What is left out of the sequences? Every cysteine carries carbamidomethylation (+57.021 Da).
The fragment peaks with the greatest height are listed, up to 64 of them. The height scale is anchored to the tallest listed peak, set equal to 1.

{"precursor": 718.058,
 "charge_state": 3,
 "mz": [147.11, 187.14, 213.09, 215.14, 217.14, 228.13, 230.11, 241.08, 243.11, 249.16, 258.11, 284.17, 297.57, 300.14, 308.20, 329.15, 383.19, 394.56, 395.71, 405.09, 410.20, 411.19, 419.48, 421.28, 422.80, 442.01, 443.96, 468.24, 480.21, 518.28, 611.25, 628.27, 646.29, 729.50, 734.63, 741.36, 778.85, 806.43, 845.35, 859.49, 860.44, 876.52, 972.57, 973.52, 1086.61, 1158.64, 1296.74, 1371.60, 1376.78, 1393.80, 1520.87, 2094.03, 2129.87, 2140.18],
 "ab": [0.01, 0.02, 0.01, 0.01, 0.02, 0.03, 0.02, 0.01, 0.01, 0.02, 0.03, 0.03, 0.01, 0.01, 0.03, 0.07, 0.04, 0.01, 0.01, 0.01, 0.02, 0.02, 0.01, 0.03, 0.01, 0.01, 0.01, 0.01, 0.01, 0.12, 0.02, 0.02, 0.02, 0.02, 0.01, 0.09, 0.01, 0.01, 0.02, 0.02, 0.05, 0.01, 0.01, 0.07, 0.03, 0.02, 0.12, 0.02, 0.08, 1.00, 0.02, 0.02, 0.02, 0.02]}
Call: QEAVSMIPPLLLNVEPHHK
Confidence: confident, 99%
Modifications: none; Molecular formula: C97H158N26O27S; Theoretical neutral mass: 2151.1510 Da; Intensity explained: 79%; Cleavages seen: 11 of 18; Protein's organism: Mus musculus
Peak labels:
- 1393.80: y12
- 518.28: y4
- 1296.74: y11
- 741.36: b7-H2O
- 1376.78: y12-NH3
- 973.52: y8
- 329.15: b3
- 860.44: y7
- 258.11: b2
- 421.28: internal IPPL
- 308.20: internal IPP
- 284.17: y2
- 1086.61: y9
- 228.13: internal LN
- 411.19: b4-NH3
- 410.20: b4-H2O
- 646.29: b6
- 230.11: a2
- 628.27: b6-H2O
- 147.11: y1
- 241.08: b2-NH3

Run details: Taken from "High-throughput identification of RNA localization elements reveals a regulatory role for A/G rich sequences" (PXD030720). The biological material was derived from Mus musculus. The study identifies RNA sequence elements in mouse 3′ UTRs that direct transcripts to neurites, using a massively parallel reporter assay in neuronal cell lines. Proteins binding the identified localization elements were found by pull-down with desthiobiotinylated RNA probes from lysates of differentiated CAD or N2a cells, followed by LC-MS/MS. The sample: material: RNA pull-down eluate from differentiated neuronal cell lysate; extract: desthiobiotinylated RNA affinity purification. enzyme=trypsin. Spectra from Q Exactive HF. Fragment m/z values are singly charged equivalents where a charge could be assigned, and as recorded otherwise.